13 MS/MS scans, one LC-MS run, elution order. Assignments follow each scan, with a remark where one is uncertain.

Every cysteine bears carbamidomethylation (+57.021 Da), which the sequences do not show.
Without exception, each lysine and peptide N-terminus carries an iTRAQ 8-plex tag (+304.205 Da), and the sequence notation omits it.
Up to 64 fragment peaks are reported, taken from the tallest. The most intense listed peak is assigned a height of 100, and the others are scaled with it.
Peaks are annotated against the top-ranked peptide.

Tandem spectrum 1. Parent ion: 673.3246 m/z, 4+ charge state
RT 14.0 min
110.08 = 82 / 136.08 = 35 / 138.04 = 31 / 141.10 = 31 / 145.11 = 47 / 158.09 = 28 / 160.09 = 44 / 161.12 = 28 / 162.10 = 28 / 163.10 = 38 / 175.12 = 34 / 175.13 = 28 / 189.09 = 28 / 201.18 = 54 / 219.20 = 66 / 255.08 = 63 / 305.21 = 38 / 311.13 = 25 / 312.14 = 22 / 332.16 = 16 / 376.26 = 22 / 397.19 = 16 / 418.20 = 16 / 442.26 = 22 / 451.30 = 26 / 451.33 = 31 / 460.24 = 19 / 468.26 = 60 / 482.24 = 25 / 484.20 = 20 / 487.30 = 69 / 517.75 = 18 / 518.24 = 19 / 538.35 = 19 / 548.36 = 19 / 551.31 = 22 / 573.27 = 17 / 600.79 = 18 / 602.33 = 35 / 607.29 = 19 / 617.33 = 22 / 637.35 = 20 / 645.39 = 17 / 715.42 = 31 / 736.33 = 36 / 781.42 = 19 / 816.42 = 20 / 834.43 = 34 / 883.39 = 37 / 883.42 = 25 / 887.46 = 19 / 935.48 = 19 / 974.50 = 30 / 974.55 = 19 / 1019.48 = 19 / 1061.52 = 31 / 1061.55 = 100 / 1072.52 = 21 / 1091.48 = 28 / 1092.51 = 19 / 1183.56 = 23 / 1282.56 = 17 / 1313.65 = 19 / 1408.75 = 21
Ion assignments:
- y1+ +R, 175.12
- y4+ +AQL, 487.30
- y5+ +D, 602.33
- y6+ +I, 715.42
- y9+ +GTT, 974.55
- y10+ +S, 1061.55
- y13+ +PHI, 1408.75
- b5++, 482.24
- b6++ +A, 517.75
- y1-NH3+, 158.09
- intact tag, 305.21
Interpretation: YM[Oxidation]PNHAM[Oxidation]TPHISGTTIDAQLR [strong]
Precursor error: -21.0 ppm | Observed mass: 2689.269 Da | Order taken from the database: Y1-H5, M7-T8, P9-I11, G13-T15, A18-L20

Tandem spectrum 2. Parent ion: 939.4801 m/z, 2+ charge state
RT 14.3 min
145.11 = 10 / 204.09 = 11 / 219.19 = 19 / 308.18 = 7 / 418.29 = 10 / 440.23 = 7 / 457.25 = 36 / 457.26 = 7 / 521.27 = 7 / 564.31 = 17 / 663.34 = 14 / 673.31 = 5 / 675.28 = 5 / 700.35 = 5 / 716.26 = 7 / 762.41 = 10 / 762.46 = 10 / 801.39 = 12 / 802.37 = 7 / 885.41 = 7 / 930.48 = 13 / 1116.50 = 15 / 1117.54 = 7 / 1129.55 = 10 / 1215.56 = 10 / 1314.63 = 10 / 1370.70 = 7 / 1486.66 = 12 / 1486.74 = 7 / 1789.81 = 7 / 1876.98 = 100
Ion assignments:
- y5+, 457.25
- y7+ +NE, 700.35
- y8+ +T, 801.39
- y10+ +WE, 1116.50
- y11+ +V, 1215.56
- y12+ +V, 1314.63
- y14+ +GD, 1486.66
- b4+, 663.34
- b5+ +V, 762.41
- y5-NH3+, 440.23
- b6-H2O+, 930.48
Interpretation: SGDVVWETNEPGAGR [strong]
Precursor error: +12.5 ppm | Observed mass: 1876.946 Da | Order taken from the database: G2-D3, W6-E7, N9-E10, P11-R15

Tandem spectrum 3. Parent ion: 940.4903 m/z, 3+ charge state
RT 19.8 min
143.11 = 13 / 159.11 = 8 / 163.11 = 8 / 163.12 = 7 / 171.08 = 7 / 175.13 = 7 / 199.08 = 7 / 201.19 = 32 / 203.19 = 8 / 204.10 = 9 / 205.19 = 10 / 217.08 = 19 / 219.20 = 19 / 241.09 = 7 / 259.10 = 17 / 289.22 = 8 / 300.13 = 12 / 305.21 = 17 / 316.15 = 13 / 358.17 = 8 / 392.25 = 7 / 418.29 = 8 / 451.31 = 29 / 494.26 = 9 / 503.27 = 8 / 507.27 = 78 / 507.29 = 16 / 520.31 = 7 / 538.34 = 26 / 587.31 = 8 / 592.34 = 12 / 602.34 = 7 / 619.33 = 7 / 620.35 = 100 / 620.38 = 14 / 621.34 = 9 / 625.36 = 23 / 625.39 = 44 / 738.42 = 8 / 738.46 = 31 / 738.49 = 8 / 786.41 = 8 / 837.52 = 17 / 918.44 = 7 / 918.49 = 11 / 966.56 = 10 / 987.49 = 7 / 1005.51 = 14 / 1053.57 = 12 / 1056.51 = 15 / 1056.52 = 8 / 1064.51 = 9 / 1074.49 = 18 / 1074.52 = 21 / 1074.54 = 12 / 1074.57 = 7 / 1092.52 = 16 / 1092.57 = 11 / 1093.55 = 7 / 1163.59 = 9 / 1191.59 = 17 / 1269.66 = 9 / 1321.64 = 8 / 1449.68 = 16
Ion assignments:
- y1+ +K, 451.31
- y2+ +S, 538.34
- y3+ +S, 625.39
- y4+ +L, 738.46
- y5+ +V, 837.52
- y6+ +E, 966.56
- y9+ +DTS, 1269.66
- b1+ +S, 392.25
- b2+ +D, 507.27
- b3+ +L, 620.35
- b6+ +PSN, 918.49
- b7+ +S, 1005.51
- b8+ +S, 1092.57
- b9+ +V, 1191.59
- b11+ +EE, 1449.68
- b3-H2O+, 602.34
- b5-H2O+, 786.41
- b7-H2O+, 987.49
- b8-H2O+, 1074.54
- a3+, 592.34
Interpretation: SDLPSNSSVEETDTSEVLSSK [very strong]
Precursor error: +11.0 ppm | Observed mass: 2818.449 Da | Order taken from the database: P4-N6, D13-S15

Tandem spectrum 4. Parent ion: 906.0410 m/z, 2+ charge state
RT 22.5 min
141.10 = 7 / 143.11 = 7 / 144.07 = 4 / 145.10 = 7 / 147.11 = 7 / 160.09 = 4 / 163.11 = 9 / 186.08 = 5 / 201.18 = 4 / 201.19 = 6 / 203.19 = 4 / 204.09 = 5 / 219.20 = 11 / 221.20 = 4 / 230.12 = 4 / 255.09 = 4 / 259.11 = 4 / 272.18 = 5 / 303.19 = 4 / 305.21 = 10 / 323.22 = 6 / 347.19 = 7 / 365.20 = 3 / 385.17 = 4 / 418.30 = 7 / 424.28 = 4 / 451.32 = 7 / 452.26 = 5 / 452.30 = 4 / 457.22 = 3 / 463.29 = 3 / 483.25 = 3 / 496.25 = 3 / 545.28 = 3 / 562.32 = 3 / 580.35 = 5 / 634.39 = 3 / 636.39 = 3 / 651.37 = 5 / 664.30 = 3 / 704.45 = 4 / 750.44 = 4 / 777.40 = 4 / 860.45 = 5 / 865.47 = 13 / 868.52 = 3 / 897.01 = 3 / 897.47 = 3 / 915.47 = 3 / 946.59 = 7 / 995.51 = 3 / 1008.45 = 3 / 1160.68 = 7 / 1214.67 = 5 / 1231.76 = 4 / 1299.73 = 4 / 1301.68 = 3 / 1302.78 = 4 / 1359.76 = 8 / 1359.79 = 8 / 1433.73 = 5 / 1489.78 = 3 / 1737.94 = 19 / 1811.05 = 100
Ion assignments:
- y2+ +PR, 272.18
- y5+ +ELK, 946.59
- y7+ +VD, 1160.68
- y9+ +AA, 1302.78
- y10+ +G, 1359.79
- b4+, 651.37
- b5+ +V, 750.44
- b6+ +D, 865.47
- b3-H2O+, 562.32
- a1+, 424.28
- parent-H2O++, 897.01
- parent+, 1811.05
- intact tag, 305.21
Interpretation: FGAAVDELKPR [very strong]
Precursor error: +6.2 ppm | Observed mass: 1810.067 Da | Order taken from the database: E7-K9, P10-R11

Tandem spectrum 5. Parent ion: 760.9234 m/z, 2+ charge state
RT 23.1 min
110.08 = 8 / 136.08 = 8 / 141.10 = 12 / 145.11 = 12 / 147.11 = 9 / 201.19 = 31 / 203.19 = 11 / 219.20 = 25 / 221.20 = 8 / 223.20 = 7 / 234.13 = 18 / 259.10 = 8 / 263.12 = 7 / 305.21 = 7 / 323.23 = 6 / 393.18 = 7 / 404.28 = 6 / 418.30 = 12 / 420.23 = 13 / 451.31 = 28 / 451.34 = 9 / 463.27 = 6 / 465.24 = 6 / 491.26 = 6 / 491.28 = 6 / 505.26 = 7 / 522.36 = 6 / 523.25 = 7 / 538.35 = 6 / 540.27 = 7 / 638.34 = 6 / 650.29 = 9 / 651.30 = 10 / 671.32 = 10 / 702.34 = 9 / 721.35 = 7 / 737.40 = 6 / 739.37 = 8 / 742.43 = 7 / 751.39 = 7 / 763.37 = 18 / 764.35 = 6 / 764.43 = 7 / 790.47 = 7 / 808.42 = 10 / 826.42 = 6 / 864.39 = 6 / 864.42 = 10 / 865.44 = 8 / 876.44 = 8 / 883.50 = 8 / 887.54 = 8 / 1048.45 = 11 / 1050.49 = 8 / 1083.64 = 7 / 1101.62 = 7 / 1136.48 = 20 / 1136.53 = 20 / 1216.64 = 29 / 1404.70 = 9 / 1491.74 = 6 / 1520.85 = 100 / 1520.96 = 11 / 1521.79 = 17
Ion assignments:
- y1+ +K, 451.31
- y7+, 1101.62
- b1+ +D, 420.23
- b2+ +A, 491.28
- b3+ +F, 638.34
- b5+ +TS, 826.42
- a2+, 463.27
- parent+, 1520.85
- intact tag, 305.21
Interpretation: DAFTSLMK [strong]
Precursor error: -13.6 ppm | Observed mass: 1519.832 Da | Order taken from the database: T4-S5, L6-M7

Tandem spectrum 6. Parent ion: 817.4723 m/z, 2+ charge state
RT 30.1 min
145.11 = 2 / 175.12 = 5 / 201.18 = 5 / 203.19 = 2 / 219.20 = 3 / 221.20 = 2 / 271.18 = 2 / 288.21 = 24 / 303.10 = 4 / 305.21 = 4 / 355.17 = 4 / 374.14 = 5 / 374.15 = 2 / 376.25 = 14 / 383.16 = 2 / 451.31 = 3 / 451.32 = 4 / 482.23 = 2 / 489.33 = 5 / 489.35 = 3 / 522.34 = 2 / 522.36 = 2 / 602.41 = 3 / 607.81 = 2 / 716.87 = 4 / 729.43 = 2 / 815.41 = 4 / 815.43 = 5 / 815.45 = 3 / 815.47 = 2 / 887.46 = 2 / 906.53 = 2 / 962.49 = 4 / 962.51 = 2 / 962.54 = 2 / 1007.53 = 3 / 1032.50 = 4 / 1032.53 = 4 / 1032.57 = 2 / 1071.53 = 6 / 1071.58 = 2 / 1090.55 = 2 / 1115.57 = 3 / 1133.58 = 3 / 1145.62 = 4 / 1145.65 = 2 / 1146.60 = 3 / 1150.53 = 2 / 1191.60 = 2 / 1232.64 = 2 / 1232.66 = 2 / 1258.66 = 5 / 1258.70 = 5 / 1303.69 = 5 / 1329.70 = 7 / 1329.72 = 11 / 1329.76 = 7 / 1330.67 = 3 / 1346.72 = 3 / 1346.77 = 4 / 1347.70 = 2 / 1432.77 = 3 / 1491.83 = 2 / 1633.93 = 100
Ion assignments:
- y2+ +LR, 288.21
- y7+, 729.43
- y10+ +SSE, 1032.53
- y11+ +L, 1145.62
- y12+ +I, 1258.70
- b1+ +A, 376.25
- b2+ +I, 489.33
- b3+ +L, 602.41
- b11+, 1346.77
- intact tag, 305.21
Interpretation: AILSSEIGGVDLR [strong]
Precursor error: -3.2 ppm | Observed mass: 1632.930 Da | Order taken from the database: S4-E6, I7-D11, L12-R13

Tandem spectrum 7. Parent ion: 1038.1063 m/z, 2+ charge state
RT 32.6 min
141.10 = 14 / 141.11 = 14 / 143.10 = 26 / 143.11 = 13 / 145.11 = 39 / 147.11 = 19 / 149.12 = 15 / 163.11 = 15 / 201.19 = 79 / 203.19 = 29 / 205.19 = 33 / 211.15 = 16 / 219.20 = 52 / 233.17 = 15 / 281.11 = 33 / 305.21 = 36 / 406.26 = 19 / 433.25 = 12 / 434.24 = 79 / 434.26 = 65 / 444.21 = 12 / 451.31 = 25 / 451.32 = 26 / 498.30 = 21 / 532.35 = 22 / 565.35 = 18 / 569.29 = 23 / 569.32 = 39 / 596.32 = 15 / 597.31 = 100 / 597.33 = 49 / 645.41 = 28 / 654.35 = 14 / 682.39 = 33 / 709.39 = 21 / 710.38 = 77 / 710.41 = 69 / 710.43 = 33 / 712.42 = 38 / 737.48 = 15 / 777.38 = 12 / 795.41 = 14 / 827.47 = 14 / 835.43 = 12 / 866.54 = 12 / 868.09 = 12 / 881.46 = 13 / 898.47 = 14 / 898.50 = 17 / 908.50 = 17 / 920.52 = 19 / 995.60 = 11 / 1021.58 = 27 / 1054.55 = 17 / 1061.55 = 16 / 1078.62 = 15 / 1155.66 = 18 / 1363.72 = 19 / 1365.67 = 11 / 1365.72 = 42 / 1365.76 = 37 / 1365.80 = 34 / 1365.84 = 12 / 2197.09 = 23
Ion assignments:
- y1+ +K, 451.32
- y2+ +N, 565.35
- y3+ +F, 712.42
- y4+ +D, 827.47
- y5+ +A, 898.50
- y8+ +TGV, 1155.66
- y10+ +PI, 1365.76
- b1+ +E, 434.26
- b2+ +Y, 597.33
- b3+ +L, 710.41
- b6+ +PIT, 1021.58
- b7+ +G, 1078.62
- b10+ +VAD, 1363.72
- y5-NH3+, 881.46
- a1+, 406.26
- a2+, 569.32
- a3+, 682.39
- intact tag, 305.21
Interpretation: EYLPITGVADFNK [very strong]
Precursor error: +20.2 ppm | Observed mass: 2074.198 Da | Order taken from the database: P4-I5

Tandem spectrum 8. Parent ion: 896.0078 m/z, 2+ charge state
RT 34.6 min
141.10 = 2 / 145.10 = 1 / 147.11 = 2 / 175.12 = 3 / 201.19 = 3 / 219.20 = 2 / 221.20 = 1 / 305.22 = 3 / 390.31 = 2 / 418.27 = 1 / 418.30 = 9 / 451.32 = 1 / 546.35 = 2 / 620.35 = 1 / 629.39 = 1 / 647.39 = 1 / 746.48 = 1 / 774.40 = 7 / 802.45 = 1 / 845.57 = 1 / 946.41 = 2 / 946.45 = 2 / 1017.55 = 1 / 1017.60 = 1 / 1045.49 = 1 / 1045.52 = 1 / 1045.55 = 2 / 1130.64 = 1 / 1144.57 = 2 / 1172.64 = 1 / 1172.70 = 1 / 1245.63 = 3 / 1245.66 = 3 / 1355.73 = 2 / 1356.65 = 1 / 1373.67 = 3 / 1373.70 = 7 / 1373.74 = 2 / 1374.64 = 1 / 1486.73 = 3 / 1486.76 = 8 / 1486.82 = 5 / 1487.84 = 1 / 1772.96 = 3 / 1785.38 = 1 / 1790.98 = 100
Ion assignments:
- y7+, 774.40
- y9+ +GD, 946.45
- y10+ +V, 1045.52
- y11+ +V, 1144.57
- y12+ +T, 1245.63
- y13+ +Q, 1373.70
- b1+ +I, 418.30
- b2+ +Q, 546.35
- b3+ +T, 647.39
- b4+ +V, 746.48
- b7+ +VGD, 1017.60
- b8+ +I, 1130.64
- b12+, 1487.84
- y13-NH3+, 1356.65
- b3-H2O+, 629.39
- parent+, 1790.98
Interpretation: IQTVVGDIATQGER [weak] or IQTVVGDLATQGER [weak]
Observed mass: 1790.001 Da

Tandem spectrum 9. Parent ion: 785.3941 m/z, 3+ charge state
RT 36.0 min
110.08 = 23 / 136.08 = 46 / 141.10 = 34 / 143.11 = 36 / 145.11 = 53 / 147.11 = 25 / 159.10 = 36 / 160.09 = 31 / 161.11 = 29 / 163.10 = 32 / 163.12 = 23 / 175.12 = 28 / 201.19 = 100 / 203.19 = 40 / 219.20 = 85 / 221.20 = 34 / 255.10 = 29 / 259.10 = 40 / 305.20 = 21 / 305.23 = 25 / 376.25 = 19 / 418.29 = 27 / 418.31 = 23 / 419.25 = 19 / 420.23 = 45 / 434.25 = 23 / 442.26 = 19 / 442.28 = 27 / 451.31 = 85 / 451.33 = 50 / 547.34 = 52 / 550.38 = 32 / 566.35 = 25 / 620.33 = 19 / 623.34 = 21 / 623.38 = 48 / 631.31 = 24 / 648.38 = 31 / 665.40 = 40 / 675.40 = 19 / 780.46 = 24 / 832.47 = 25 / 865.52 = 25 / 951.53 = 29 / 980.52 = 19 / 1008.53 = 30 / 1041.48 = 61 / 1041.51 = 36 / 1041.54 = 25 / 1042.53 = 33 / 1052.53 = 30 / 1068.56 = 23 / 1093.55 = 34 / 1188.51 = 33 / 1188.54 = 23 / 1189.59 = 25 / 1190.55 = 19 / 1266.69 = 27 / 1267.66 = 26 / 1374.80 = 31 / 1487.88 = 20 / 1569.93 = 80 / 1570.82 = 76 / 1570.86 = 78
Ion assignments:
- y1+ +K, 451.31
- y2+ +V, 550.38
- y3+ +D, 665.40
- y5++ +TA, 419.25
- b1+ +L, 418.29
- b2+ +E, 547.34
- b3+ +T, 648.38
- b6+ +YDD, 1041.48
- b7+ +F, 1188.54
Interpretation: LETYDDFVDDTADVK [strong]
Precursor error: -7.7 ppm | Observed mass: 2353.160 Da | Order taken from the database: Y4-D6, V8-D10, T11-A12

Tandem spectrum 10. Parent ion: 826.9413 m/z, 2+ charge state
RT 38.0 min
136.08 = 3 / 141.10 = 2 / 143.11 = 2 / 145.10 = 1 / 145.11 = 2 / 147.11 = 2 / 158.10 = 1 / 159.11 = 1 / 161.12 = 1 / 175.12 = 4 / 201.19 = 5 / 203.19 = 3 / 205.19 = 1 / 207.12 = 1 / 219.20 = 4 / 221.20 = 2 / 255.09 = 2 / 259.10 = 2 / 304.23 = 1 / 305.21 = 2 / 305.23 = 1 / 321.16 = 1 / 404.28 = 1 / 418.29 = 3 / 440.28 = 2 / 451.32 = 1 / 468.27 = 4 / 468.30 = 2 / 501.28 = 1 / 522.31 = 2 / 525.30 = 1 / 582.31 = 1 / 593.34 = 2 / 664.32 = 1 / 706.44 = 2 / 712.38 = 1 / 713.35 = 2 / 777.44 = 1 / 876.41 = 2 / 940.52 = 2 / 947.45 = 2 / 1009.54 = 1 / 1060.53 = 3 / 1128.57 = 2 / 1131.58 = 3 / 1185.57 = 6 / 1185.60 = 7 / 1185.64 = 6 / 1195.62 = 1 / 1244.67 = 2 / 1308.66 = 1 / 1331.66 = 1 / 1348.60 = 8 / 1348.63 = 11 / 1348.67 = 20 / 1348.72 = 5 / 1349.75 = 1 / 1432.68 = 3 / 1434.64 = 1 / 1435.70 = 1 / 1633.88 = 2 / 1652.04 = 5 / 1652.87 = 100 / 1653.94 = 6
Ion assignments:
- y4+, 522.31
- y5+ +A, 593.34
- y8+ +YAL, 940.52
- y10+ +GM, 1128.57
- y11+ +G, 1185.60
- b1+ +Y, 468.27
- b2+ +G, 525.30
- b3+ +G, 582.31
- b4+ +M, 713.35
- b5+ +Y, 876.41
- b6+ +A, 947.45
- b7+ +L, 1060.53
- b8+ +A, 1131.58
- b9+ +L, 1244.67
- y2-NH3+, 321.16
- a1+, 440.28
- parent+, 1652.87
- imm Y, 136.08
Interpretation: YGGMYALALAYR [strong]
Precursor error: -1.1 ppm | Observed mass: 1651.868 Da | Order taken from the database: A10-R12

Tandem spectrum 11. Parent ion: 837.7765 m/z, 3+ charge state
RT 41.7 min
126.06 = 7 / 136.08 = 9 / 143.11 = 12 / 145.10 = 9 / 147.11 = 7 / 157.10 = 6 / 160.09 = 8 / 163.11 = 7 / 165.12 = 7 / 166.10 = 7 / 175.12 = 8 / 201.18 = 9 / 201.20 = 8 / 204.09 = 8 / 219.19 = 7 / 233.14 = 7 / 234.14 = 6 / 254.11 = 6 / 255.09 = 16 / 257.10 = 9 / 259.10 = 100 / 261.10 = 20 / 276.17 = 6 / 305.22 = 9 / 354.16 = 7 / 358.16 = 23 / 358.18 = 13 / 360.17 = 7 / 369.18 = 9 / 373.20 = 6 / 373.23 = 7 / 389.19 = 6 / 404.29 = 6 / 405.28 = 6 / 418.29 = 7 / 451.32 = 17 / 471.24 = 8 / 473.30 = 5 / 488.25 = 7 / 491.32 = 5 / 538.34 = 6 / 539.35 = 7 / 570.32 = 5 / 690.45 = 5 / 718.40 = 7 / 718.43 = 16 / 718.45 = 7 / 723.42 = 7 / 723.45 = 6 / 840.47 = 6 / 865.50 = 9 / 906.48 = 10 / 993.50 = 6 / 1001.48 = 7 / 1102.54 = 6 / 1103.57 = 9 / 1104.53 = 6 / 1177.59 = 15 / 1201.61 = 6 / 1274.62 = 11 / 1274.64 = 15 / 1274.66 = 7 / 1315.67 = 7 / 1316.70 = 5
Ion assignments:
- y1+ +R, 175.12
- y7+, 906.48
- y8+ +S, 993.50
- y10+ +PS, 1177.59
- y11+ +P, 1274.66
- b2+ +VS, 491.32
- b4+ +IN, 718.45
- b5+ +F, 865.50
- y8-H2O++, 488.25
- b2-H2O+, 473.30
- b10-H2O+, 1316.70
Interpretation: VSINFPSSTPPSSPYLNPFR [strong]
Precursor error: -1.4 ppm | Observed mass: 2510.308 Da | Order taken from the database: V1-S2, I3-N4, P6-T9, P11-S12, P14-F19

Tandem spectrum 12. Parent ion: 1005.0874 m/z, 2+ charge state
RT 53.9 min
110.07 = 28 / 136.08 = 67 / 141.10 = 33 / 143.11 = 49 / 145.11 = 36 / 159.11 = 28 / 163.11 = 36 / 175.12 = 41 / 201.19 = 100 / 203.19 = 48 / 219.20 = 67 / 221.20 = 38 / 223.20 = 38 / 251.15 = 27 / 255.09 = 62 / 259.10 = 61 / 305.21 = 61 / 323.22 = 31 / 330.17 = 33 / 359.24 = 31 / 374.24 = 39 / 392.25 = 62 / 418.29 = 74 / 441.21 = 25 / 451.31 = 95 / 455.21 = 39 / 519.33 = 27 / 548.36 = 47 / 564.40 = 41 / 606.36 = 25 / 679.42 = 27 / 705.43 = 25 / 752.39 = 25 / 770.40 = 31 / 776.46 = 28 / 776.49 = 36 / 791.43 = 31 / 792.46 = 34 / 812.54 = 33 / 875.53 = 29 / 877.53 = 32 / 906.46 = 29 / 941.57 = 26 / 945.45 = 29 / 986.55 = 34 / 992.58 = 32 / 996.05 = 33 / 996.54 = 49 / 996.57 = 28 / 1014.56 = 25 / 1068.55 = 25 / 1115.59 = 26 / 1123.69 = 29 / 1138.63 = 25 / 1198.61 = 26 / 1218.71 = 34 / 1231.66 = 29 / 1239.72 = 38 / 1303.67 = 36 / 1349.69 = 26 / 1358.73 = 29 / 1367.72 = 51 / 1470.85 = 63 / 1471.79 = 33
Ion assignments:
- y3+ +IAR, 359.24
- y8+, 812.54
- y9+ +E, 941.57
- y12+ +GQL, 1239.72
- y15+ +GSS, 1470.85
- b1+ +S, 392.25
- b5+, 770.40
- b8+ +GQL, 1068.55
- b11+ +EGI, 1367.72
- b5-H2O+, 752.39
- b11-H2O+, 1349.69
- parent-H2O++, 996.05
- parent-NH3++, 996.57
Interpretation: SFGSSGQLEGIVALIAR [strong]
Precursor error: +17.0 ppm | Observed mass: 2008.160 Da | Order taken from the database: G3-S5, G6-L8, G10-I11, V12-L14, I15-R17

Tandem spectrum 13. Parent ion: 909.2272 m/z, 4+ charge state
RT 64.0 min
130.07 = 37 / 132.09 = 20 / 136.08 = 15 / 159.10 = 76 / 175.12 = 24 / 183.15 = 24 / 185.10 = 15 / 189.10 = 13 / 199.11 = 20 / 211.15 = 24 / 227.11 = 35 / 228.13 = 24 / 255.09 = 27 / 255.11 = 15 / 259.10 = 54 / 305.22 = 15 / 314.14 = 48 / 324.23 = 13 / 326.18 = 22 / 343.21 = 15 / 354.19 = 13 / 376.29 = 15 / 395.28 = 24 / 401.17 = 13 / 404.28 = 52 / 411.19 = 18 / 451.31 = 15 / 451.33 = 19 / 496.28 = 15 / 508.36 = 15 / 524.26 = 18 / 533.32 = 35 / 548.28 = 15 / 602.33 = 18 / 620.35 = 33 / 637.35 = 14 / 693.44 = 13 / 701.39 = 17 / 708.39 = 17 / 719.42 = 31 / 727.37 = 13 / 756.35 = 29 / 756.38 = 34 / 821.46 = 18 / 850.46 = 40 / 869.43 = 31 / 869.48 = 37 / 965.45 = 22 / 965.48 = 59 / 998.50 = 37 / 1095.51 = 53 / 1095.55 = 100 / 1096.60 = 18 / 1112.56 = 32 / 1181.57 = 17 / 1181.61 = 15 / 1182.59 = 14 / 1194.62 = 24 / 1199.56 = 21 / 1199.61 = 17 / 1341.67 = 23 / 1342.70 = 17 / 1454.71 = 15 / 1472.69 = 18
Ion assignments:
- y3+ +PAR, 343.21
- y8+, 756.38
- y10+ +EL, 998.50
- y11+ +P, 1095.55
- y11++, 548.28
- y12+ +V, 1194.62
- y13+ +F, 1341.67
- b1+ +V, 404.28
- b2+ +E, 533.32
- b3+ +S, 620.35
- b4+ +V, 719.42
- b5+ +M, 850.46
- b6+ +D, 965.48
- b7+ +F, 1112.56
- b8+ +S, 1199.61
- b10+ +WS, 1472.69
- y3-NH3+, 326.18
- b8-H2O+, 1181.57
- b10-H2O+, 1454.71
- a1+, 376.29
- internal-PIL, 324.23
- internal-PTDP, 411.19
- internal-PTDPIL, 637.35
Interpretation: VESVMDFSWSPTDPILALFVPELGGGNQPAR [very strong]
Precursor error: +8.4 ppm | Observed mass: 3632.880 Da | Order taken from the database: W9-S10, P11-L18, E22-L23, G24-Q28, P29-R31

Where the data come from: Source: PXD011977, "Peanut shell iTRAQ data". The sample originates from Arachis hypogaea. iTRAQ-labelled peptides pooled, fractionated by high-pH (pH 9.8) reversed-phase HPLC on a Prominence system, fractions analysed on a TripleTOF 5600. Sample conditions: run type: fraction series; material: shell; extract: high-pH reversed-phase peptide fraction; itraq channels: mixed treatment conditions. Protease for the digest: trypsin. Spectra from TripleTOF 5600.